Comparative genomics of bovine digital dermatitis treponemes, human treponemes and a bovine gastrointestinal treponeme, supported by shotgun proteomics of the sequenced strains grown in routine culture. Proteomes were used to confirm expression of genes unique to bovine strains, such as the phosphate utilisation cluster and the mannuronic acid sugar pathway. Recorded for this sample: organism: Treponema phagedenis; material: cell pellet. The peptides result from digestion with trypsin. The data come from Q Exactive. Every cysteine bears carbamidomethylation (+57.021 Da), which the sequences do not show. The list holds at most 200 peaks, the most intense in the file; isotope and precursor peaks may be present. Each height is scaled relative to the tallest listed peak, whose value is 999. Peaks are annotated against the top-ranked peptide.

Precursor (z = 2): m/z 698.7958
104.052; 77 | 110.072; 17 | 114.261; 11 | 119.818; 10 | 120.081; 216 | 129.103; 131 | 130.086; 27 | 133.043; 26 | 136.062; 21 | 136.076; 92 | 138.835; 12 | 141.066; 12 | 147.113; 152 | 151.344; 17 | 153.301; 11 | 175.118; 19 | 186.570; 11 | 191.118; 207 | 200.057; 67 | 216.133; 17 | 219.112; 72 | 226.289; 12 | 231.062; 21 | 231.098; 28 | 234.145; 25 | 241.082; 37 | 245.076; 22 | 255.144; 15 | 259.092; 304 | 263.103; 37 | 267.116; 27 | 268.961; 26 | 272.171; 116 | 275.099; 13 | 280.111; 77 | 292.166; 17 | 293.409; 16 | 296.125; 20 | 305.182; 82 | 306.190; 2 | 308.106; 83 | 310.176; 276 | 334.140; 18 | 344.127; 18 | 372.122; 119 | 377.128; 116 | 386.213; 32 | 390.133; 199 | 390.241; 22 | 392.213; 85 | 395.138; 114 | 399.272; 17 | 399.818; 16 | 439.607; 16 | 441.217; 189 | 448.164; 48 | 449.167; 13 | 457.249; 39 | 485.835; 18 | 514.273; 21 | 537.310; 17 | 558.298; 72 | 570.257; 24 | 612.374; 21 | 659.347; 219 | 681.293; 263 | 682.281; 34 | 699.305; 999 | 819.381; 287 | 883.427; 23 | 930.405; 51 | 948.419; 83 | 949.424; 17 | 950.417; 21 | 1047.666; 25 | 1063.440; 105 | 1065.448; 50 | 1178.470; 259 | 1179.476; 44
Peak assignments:
175.118 → y1 +R
272.171 → y2 +P
386.213 → y3 +N
457.249 → y4 +A
558.298 → y5 +T
659.347 → y6 +T
819.381 → y7 +C
948.419 → y8 +Q[+0.9840]
1063.440 → y9 +D
1178.470 → y10 +D
219.112 → b2 +AF
334.140 → b3 +D
255.144 → y2-NH3
930.405 → y8-H2O
191.118 → a2
120.081 → F immonium
133.043 → C(cam) immonium
949.424 → y8 iso1
1179.476 → y10 iso1
Call: AFDDQ[+0.9840]CTTANPR
Est. probability: 99%
Explained intensity: 31% | Backbone bonds with an ion: 10 of 11 | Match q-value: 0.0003 | Protein match: Aldehyde-alcohol dehydrogenase (adhE, A0A0B7H3C5) | Position in protein: 831-842 | Neutral mass: 1395.577 Da | Residues whose order the peaks leave open: A1-F2